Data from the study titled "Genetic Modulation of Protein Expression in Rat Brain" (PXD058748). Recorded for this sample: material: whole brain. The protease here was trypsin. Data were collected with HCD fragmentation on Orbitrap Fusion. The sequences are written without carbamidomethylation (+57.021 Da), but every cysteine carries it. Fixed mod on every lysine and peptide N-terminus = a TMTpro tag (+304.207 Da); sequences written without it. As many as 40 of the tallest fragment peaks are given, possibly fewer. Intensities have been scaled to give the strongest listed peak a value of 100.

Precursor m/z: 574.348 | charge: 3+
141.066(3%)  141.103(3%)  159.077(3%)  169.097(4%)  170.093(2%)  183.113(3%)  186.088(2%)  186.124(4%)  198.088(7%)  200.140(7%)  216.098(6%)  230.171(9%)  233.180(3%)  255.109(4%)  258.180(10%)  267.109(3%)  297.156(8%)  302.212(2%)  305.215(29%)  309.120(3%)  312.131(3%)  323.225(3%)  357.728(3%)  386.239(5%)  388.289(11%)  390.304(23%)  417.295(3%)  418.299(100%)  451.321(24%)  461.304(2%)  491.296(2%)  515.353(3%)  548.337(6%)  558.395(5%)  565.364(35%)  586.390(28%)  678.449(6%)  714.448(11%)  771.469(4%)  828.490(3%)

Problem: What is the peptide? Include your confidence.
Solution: IPAQGGTNINK
Conf.: 99%

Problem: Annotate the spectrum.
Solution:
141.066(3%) [internal GT-18]  141.103(3%) [internal PA-28]  159.077(3%) [internal GT]  169.097(4%) [internal PA]  170.093(2%) [unknown]  183.113(3%) [unknown]  186.088(2%) [internal QG]  186.124(4%) [unknown]  198.088(7%) [internal TN-18]  200.140(7%) [unknown]  216.098(6%) [internal TN]  230.171(9%) [unknown]  233.180(3%) [unknown]  255.109(4%) [unknown]  258.180(10%) [unknown]  267.109(3%) [unknown]  297.156(8%) [internal PAQ]  302.212(2%) [unknown]  305.215(29%) [tag ion]  309.120(3%) [unknown]  312.131(3%) [unknown]  323.225(3%) [unknown]  357.728(3%) [unknown]  386.239(5%) [unknown]  388.289(11%) [unknown]  390.304(23%) [a1]  417.295(3%) [unknown]  418.299(100%) [b1]  451.321(24%) [y1]  461.304(2%) [unknown]  491.296(2%) [unknown]  515.353(3%) [b2]  548.337(6%) [y2-17]  558.395(5%) [a3]  565.364(35%) [y2]  586.390(28%) [b3]  678.449(6%) [y3]  714.448(11%) [b4]  771.469(4%) [b5]  828.490(3%) [b6]

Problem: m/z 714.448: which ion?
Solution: The annotation at m/z 714.448 is b4, which stands for the first 4 residues (IPAQ), charge 1+.

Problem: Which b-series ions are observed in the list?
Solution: b1, b2, b3, b4, b5 and b6.